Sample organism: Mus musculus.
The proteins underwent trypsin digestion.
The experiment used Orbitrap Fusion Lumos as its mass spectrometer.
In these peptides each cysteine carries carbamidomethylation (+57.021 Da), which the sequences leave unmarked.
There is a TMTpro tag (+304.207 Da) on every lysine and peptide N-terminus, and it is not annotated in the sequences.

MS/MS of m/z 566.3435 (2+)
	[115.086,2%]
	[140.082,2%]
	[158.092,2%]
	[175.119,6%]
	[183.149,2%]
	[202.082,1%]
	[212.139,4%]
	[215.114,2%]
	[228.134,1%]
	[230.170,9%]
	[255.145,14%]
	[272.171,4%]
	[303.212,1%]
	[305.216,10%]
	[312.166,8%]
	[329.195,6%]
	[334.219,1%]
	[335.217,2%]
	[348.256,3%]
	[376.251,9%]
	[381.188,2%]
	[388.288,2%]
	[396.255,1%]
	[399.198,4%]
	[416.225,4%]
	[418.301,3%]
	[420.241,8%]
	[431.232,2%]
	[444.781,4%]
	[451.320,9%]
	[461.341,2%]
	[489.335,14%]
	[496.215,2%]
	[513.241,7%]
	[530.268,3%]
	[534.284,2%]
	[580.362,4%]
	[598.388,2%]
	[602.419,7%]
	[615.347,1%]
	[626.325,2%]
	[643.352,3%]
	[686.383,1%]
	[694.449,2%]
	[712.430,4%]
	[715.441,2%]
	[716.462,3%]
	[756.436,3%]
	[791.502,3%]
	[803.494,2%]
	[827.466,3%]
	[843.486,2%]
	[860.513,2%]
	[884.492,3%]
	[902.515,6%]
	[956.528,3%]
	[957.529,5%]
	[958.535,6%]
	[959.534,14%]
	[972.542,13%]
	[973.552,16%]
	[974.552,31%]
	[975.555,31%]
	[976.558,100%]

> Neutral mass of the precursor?
Take the m/z, subtract 1.00728, multiply what remains by 2, and you get 1130.672 Da.

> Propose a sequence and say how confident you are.
1) AIINSGPR - 0.99

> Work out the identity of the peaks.
175.119 y1+; 272.171 y2+; 329.195 y3+; 416.225 y4+; 530.268 y5+; 643.352 y6+; 756.436 y7+; 376.251 b1+; 489.335 b2+; 602.419 b3+; 716.462 b4+; 803.494 b5+; 860.513 b6+; 158.092 y1-NH3+; 255.145 y2-NH3+; 312.166 y3-NH3+; 399.198 y4-NH3+; 513.241 y5-NH3+; 626.325 y6-NH3+; 843.486 b6-NH3+; 348.256 a1+; 461.341 a2+; 305.216 tag ion

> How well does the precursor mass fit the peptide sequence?
Compared with the calculated m/z (566.3439), the error amounts to -0.7 ppm.